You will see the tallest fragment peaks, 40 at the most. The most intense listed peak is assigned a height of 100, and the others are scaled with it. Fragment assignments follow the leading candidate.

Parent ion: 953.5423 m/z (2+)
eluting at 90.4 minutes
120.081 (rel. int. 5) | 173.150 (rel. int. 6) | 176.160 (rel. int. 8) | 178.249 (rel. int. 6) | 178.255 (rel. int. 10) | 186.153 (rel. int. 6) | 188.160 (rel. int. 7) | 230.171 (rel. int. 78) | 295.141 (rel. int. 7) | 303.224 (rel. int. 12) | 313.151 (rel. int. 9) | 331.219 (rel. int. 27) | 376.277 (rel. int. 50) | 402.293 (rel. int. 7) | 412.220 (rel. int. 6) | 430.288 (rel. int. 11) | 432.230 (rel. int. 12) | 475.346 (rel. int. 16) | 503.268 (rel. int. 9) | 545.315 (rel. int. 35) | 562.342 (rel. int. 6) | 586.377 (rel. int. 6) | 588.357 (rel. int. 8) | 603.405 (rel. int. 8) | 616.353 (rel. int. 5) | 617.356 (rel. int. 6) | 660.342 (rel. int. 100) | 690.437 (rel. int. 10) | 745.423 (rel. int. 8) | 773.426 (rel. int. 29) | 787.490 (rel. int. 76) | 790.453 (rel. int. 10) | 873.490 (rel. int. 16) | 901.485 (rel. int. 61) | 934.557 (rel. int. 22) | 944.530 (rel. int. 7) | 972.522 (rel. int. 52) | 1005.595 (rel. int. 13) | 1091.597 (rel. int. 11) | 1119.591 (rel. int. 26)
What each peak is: y1 (376.277), y2 (475.346), y3 (603.405), y4 (690.437), y5 (787.490), y6 (934.557), y7 (1005.595), b1 (331.219), b2 (430.288), b3 (545.315), b4 (660.342), b5 (773.426), b6 (901.485), b7 (972.522), b8 (1119.591), y3-NH3 (586.377), a1 (303.224), a2 (402.293), a6 (873.490), a8 (1091.597), precursor-H2O²⁺ (944.530), int(PSQ-H2O) (295.141), int(PSQ) (313.151), int(PSQV) (412.220), F immonium (120.081), whole tag (230.171)
Ranking:
- (tmt)-TVDDLQAFPSQVK(tmt), 99%
Formula: C80[13C]8H142N18[15N]2O26 | Mass error: +4.6 ppm | Share of listed intensity explained: 87% | Bonds covered: 12 of 12 | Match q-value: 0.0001 | Precursor neutral mass: 1905.070 Da | Order not fixed by the main ion series: none

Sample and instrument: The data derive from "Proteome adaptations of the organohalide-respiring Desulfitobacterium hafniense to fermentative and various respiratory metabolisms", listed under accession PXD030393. The sample material stems from Desulfitobacterium hafniense DCB-2. Conditions of this sample: strain: DCB-2; material: cells; extract: OFF-Gel peptide fraction; fraction: 01. The protein sample was treated with trypsin for digestion. Instrument: Orbitrap Fusion Lumos; fragmentation: HCD.